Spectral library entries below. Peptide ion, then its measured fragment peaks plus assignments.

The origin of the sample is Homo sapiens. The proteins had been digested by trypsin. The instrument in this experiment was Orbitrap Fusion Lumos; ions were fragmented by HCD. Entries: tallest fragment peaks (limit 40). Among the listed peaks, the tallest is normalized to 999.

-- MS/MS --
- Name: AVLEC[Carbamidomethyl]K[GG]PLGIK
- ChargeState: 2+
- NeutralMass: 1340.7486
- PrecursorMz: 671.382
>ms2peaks
1058.564  999 "y8"
929.521  969 "y7"
527.356  867 "y5"
1171.648  805 "y9"
143.118  623 "a2"
171.113  615 "b2"
586.330  600 "y9++"
769.493  310 "y6"
465.267  292 "y7++"
520.783  290 "y8-H2O++"
243.134  248 "int LE"
284.197  241 "b3"
317.219  231 "y3"
147.112  191 "y1"
215.139  156 "int LE-CO"
1040.554  146 "y8-H2O"
529.308  136
529.795  130
1025.544  130 "b8"
912.477  128
568.319  116
403.171  109
614.359  97
413.240  94 "b4"
645.303  87 "int LEC[Carbamidomethyl]K[GG]"
239.175  82
557.819  77
130.086  70 "y1-NH3"
815.406  68 "b6"
463.760  66
178.223  65
530.289  64
492.271  61
783.418  60
894.452  59 "b7-H2O"
385.246  56 "y6++"
623.387  53
260.197  53 "y2"
855.436  51
514.209  50
How sure: 99%

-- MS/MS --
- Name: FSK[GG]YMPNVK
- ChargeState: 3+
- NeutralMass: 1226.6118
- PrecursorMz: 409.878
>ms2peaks
120.080  999 "imm F"
457.278  974 "y4"
212.103  695 "int PN"
136.075  425 "imm Y"
178.209  405
311.171  366 "int PNV"
129.102  299 "y1-H2O"
246.181  232 "y2"
178.229  215
207.113  215 "a2"
147.112  184 "y1"
319.669  165
297.156  155
751.382  152 "y6"
130.086  150 "y1-NH3"
515.260  149
360.224  148 "y3"
235.109  140 "b2"
229.141  136 "y4++"
487.264  122
201.123  117
497.252  113
588.315  111 "y5"
343.198  109 "y3-NH3"
181.096  106
325.666  101
278.149  92
283.177  81
477.246  81 "b3"
141.102  72
216.134  67
623.313  66
348.181  66
186.122  65
255.148  62
392.172  61
115.086  59
162.091  56
215.140  56
160.058  56
How sure: 99%

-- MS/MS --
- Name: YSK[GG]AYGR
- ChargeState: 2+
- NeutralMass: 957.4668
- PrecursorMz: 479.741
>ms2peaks
178.208  999
466.242  873 "y4"
136.075  859 "imm Y"
795.412  505 "y6"
178.228  428
708.378  422 "y5"
223.107  348 "a2"
395.201  332 "y3"
271.139  302
344.193  300
419.210  280
326.183  265
398.216  221 "y6++"
275.050  202
249.087  198
191.016  190
129.102  178
185.259  177
144.250  157
137.388  153
How sure: 99%